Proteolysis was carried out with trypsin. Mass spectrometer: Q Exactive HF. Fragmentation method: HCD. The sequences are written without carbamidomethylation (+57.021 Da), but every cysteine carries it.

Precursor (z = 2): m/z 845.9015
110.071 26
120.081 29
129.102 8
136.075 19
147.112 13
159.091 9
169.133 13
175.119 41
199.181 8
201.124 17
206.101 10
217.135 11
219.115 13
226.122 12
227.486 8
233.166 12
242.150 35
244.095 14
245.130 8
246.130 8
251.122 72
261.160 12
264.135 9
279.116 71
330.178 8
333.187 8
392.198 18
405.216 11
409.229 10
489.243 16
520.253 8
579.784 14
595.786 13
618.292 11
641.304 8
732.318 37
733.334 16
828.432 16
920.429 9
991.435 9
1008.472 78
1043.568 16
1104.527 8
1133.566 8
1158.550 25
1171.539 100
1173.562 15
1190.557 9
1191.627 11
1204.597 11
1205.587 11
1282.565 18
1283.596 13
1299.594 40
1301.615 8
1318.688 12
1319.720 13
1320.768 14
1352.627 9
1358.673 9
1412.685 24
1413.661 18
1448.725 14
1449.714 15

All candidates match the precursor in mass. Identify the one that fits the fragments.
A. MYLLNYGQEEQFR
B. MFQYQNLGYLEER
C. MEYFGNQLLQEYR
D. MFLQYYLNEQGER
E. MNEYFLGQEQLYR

The answer is MFLQYYLNEQGER, option D. Compare the matched b and y ions: 2 for A, 3 for B, 1 for C, 11 for D and 1 for E.

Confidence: 99%
Peak assignments: 175.12 y1, 489.24 y4, 618.29 y5, 732.32 y6, 1008.47 y8, 1171.54 y9, 1299.59 y10, 1412.69 y11, 279.12 b2, 392.20 b3, 520.25 b4, 991.44 y8-NH3, 1282.57 y10-NH3, 641.30 y10-H2O++, 251.12 a2, 233.17 int FL-CO, 242.15 int LQ, 244.10 int NE, 261.16 int FL, 405.22 int LQY, 120.08 F immonium, 136.08 Y immonium